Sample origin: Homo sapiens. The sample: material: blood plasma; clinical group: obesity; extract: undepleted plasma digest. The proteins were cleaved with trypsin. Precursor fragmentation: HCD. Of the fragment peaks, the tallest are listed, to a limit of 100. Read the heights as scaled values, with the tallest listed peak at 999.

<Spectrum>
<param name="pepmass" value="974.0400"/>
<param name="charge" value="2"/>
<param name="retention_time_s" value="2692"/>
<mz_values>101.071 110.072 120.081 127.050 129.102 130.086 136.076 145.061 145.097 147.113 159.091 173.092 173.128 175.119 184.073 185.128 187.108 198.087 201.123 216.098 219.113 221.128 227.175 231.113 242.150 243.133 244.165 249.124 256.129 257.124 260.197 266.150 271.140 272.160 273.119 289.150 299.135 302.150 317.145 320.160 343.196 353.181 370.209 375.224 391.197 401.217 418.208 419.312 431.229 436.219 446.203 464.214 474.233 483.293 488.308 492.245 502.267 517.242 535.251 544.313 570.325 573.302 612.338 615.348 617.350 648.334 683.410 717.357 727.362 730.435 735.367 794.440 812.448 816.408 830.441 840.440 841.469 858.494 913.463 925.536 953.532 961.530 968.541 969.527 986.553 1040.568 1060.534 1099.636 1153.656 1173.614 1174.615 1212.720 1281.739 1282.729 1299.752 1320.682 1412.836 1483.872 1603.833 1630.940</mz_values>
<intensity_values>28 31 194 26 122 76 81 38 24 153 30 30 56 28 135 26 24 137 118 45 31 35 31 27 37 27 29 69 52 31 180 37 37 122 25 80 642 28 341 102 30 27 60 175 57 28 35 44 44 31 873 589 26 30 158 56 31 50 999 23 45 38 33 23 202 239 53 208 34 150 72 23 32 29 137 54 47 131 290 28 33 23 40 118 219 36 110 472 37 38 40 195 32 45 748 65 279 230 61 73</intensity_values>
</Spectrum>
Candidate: [Carbamyl]-TATFAISILQQIELDLK (near certain)
Modifications: carbamylation on the N-terminus
Chemical formula: C88H147N21O28
Calculated mass: 1946.0724 Da
Order not shown by the fragments: none
Peaks accounted for: 535.251 [b5], 446.203 [b4-H2O], 1299.752 [y11], 299.135 [b3-H2O], 464.214 [b4], 1099.636 [y9], 317.145 [b3], 1412.836 [y12], 648.334 [b6], 1483.872 [y13], 986.553 [y8], 717.357 [b7-H2O], 617.350 [y5], 1212.720 [y10], 120.081 [immonium F], 260.197 [y2], 375.224 [y3], 488.308 [y4], 147.113 [y1], 730.435 [y6], 830.441 [b8-H2O], 198.087 [b2-H2O], 858.494 [y7], 129.102 [y1-H2O], 272.160 [internal AIS], 201.123 [internal IS], 969.527 [y8-NH3], 320.160 [internal ATF], 289.150 [a3], 130.086 [y1-NH3], 1630.940 [y14], 735.367 [b7], 249.124 [internal TF], 370.209 [internal LQQ], 391.197 [internal ATFA], 173.128 [internal IS-CO], 517.242 [b5-H2O], 841.469 [y7-NH3], 216.098 [b2], 1282.729 [y11-NH3], 968.541 [y8-H2O], 145.061 [b1], 242.150 [internal LQ], 221.128 [internal TF-CO], 1281.739 [y11-H2O], 257.124 [internal QQ], 436.219 [a4], 219.113 [internal FA], 227.175 [internal IL], 483.293 [internal ILQQ], 173.092 [internal AT], 302.150 [internal ATF-H2O], 101.071 [immonium Q], 231.113 [internal TF-H2O], 243.133 [internal IE], 185.128 [internal AI], 145.097 [internal AT-CO], 961.530 [b9]